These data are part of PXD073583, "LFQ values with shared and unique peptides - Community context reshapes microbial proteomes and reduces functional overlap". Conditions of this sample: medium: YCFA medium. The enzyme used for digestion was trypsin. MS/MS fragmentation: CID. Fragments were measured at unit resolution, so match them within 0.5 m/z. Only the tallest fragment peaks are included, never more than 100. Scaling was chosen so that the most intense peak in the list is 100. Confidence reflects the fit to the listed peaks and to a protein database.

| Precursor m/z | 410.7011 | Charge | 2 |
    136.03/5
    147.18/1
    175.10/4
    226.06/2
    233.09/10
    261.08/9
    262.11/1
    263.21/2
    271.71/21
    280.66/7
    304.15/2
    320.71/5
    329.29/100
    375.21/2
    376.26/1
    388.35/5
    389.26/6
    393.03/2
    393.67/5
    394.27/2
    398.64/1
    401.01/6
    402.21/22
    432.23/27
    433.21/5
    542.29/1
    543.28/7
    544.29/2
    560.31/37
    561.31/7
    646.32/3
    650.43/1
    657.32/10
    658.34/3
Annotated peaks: 175.10 -> y1; 233.09 -> a2; 261.08 -> b2; 271.71 -> y5-18(2+); 280.66 -> y5(2+); 304.15 -> y2; 329.29 -> y6(2+); 375.21 -> y3; 389.26 -> b3; 432.23 -> y4; 433.21 -> y4 13C; 542.29 -> y5-18; 543.28 -> y5-17; 544.29 -> y5-17 13C; 560.31 -> y5; 561.31 -> y5 13C; 646.32 -> b6; 657.32 -> y6; 658.34 -> y6 13C
Peptide call: YPQGAER [very high]
Mods: none; Chemical formula: C35H53N11O12; Monoisotopic mass: 819.3875 Da; Error: +0.2 ppm; Share of listed intensity explained: 81%; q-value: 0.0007; Precursor neutral mass: 819.388 Da; Order not shown by the fragments: none